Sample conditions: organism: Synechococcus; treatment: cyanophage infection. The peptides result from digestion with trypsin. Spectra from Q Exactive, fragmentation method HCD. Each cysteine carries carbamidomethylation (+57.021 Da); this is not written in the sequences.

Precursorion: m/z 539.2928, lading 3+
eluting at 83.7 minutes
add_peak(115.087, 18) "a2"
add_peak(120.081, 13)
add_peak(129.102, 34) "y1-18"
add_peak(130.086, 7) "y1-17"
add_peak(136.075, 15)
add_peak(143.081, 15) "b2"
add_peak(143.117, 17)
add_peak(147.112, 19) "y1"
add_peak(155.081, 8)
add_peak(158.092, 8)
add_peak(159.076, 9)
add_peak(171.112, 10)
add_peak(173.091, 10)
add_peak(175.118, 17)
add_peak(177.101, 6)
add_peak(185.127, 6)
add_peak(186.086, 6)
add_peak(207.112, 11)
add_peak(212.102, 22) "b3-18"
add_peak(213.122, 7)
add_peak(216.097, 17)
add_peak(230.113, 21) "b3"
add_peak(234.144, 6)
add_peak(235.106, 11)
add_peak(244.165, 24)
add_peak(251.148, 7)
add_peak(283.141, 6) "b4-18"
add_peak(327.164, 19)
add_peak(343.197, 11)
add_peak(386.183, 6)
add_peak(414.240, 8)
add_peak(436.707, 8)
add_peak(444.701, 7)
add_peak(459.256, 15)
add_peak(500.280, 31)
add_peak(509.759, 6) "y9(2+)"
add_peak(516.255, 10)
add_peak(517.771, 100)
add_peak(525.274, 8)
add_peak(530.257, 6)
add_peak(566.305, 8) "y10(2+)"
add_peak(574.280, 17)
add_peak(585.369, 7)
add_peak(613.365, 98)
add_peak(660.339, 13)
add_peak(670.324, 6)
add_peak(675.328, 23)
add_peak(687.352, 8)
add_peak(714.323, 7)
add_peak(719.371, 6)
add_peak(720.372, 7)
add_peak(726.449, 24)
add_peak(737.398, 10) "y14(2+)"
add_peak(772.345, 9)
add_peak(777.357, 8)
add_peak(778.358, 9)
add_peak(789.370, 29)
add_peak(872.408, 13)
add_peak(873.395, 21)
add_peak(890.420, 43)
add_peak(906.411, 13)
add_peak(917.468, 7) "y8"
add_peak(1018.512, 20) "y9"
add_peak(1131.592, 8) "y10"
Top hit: AASAALITN[Deamidated]TNSQPKK, 45%; else AASAALITNTN[Deamidated]SQPKK, 35%; else AASAALITNTNSQ[Deamidated]PKK, 5%
Measured neutral mass: 1614.857 Da